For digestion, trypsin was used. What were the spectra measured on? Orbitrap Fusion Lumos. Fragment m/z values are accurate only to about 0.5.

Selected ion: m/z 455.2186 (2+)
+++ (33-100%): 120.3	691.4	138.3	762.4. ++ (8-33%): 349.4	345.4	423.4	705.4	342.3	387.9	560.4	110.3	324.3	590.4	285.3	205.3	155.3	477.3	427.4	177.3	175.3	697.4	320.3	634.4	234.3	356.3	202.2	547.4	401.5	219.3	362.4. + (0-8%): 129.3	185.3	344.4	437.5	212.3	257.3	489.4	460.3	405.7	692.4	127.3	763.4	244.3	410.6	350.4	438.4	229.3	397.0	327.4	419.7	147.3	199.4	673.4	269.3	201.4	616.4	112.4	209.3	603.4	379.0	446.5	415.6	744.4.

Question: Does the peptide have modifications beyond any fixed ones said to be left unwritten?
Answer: No, none to report.

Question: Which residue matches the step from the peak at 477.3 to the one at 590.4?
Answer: The residue matching the gap of 113.1 is leucine or isoleucine (L/I), residue mass 113.1.

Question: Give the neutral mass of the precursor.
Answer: 908.423 Da; that is (m/z − 1.00728) times 2.

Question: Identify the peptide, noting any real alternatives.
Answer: FGDLDQSK
ID confidence: very high

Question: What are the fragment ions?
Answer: 147.3: y1, 234.3: y2, 362.4: y3, 477.3: y4, 590.4: y5, 705.4: y6, 762.4: y7, 205.3: b2, 320.3: b3, 763.4: b7, 460.3: y4-17, 744.4: y7-18, 177.3: a2